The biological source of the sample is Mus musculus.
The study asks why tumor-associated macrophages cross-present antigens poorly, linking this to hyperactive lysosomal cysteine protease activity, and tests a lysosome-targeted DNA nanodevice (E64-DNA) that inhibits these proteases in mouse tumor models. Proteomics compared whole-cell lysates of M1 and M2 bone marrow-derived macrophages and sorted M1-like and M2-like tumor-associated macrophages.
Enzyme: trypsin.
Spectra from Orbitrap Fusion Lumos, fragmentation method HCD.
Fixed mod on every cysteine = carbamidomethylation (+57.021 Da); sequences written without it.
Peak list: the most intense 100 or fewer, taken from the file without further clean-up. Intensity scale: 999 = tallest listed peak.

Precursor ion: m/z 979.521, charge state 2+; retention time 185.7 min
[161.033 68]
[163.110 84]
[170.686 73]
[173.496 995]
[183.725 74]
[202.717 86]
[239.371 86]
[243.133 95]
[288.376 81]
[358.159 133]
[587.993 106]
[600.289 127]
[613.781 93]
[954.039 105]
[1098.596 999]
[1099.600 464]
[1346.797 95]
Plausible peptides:
* ELLEDLFPGPVTLVMER	60%
Interpreted peaks: 243.133: b2, 358.159: internal-LED, 600.289: b5, 1098.596: y10, 1099.600: y10 iso1